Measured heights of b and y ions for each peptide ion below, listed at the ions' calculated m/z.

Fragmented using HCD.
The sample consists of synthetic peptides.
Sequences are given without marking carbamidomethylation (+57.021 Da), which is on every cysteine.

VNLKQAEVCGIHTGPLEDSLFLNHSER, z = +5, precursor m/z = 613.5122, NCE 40
175.119	93	y1
214.119	50	b2
264.630	21	y4²⁺
304.162	16	y2
321.651	18	y5²⁺
327.203	23	b3
378.193	6	y6²⁺
391.194	52	y3
451.728	36	y7²⁺
508.270	14	y8²⁺
528.253	59	y4
551.786	13	y9²⁺
609.299	10	y10²⁺
642.295	100	y5
654.393	9	b6
730.362	8	y12²⁺
754.388	9	b14²⁺
755.379	78	y6
783.436	15	b7
902.448	68	y7
1015.532	15	y8
1102.564	15	y9
1217.591	13	y10
1346.634	13	y11

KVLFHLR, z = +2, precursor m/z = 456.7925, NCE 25
175.119	5	y1
228.171	9	b2
286.669	1	y4²⁺
288.203	3	y2
341.255	5	b3
343.211	9	y5²⁺
392.745	10	y6²⁺
425.262	13	y3
488.323	1	b4
572.330	29	y4
625.382	1	b5
685.414	100	y5
738.466	3	b6
784.483	49	y6

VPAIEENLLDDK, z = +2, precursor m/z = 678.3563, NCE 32
147.113	9	y1
197.128	27	b2
262.140	31	y2
268.166	25	b3
377.167	20	y3
381.250	6	b4
488.235	1	y8²⁺
490.251	15	y4
510.292	3	b5
544.777	2	y9²⁺
580.296	1	y10²⁺
603.335	7	y5
628.822	100	y11²⁺
639.335	2	b6
717.378	11	y6
753.378	3	b7
846.420	19	y7
866.462	3	b8
975.463	46	y8
979.546	1	b9
1088.547	39	y9
1094.573	1	b10
1159.584	43	y10
1209.600	1	b11
1256.637	11	y11

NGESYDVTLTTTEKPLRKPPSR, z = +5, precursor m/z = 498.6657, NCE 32
172.072	10	b2
175.119	6	y1
301.114	17	b3
388.146	8	b4
436.930	7	y11³⁺
456.257	5	y4
470.612	17	y12³⁺
475.798	18	y8²⁺
504.295	58	y13³⁺
539.846	22	y9²⁺
541.990	25	y14³⁺
575.672	22	y15³⁺
604.367	19	y10²⁺
654.891	47	y11²⁺
666.237	19	b6
705.415	55	y12²⁺
755.939	100	y13²⁺
812.481	9	y14²⁺
863.005	9	y15²⁺

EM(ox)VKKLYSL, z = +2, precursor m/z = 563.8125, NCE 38
132.102	42	y1
219.134	100	y2
277.085	35	b2
376.154	5	b3
376.239	5	y6²⁺
382.197	7	y3
425.773	4	y7²⁺
498.265	11	b8²⁺
499.291	7	y8²⁺
623.376	26	y5
745.428	8	b6
751.471	35	y6
850.540	19	y7
908.491	4	b7
995.523	2	b8

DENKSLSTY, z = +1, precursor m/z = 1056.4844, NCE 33
182.081	2	y1
245.077	64	b2
283.129	6	y2
359.120	47	b3
370.161	2	y3
483.245	1	y4
487.215	46	b4
574.247	100	b5
687.331	49	b6
698.372	23	y6
774.363	21	b7
812.415	13	y7
875.411	10	b8
941.457	3	y8

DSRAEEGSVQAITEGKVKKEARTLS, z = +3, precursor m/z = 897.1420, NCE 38
359.167	27	b3
416.675	17	b8²⁺
466.209	23	b9²⁺
530.239	24	b10²⁺
547.320	76	y5
559.247	24	b5
565.757	41	b11²⁺
608.872	28	y11²⁺
676.362	39	y6
688.290	33	b6
804.457	76	y7
832.343	91	b8
879.437	23	b17²⁺
931.412	90	b9
932.552	100	y8
1031.621	76	y9
1059.470	50	b10
1130.507	67	b11
1216.737	40	y11
1345.780	22	y12
1446.828	23	y13

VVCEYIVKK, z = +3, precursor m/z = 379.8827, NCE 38
147.113	61	y1
199.144	18	b2
244.184	1	y4²⁺
275.208	100	y2
325.715	1	y5²⁺
359.175	12	b3
374.276	59	y3
470.252	3	y7²⁺
487.360	22	y4
488.217	2	b4
650.424	16	y5
779.466	7	y6
939.497	5	y7

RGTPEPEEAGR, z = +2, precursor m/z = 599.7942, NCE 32
175.119	36	y1
214.130	6	b2
232.140	6	y2
303.178	92	y3
315.178	15	b3
319.666	2	b6²⁺
329.661	2	y6²⁺
384.188	2	b7²⁺
432.220	42	y4
442.709	6	y8²⁺
448.709	5	b8²⁺
484.228	6	b9²⁺
493.233	3	y9²⁺
512.738	2	b10²⁺
541.273	100	b5
561.263	5	y5
638.326	3	b6
658.315	97	y6
767.368	38	b7
787.358	3	y7
884.411	34	y8
896.411	63	b8
967.448	18	b9
985.458	8	y9
1024.469	22	b10
1042.480	42	y10

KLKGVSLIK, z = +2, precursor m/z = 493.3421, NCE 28
147.113	50	y1
242.186	23	b2
260.197	17	y2
363.747	6	b7²⁺
370.281	8	b3
372.753	13	y7²⁺
420.289	4	b8²⁺
427.303	1	b4
429.295	8	y8²⁺
460.313	9	y4
526.371	7	b5
559.381	3	y5
613.403	4	b6
616.403	51	y6
726.487	47	b7
744.498	100	y7
839.571	51	b8
857.582	59	y8

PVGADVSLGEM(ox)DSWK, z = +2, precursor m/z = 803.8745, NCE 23
147.113	18	y1
197.128	61	b2
254.150	20	b3
325.187	46	b4
333.192	10	y2
420.224	20	y3
440.214	68	b5
535.251	7	y4
539.282	71	b6
626.314	23	b7
682.286	15	y5
705.814	14	y13²⁺
739.398	32	b8
755.348	22	y14²⁺
811.329	17	y6
868.351	85	y7
925.463	7	b10
981.435	40	y8
1068.467	100	y9
1167.535	43	y10
1187.525	19	b12
1274.557	9	b13
1282.562	32	y11
1353.599	9	y12
1410.621	77	y13
1460.636	3	b14
1509.689	3	y14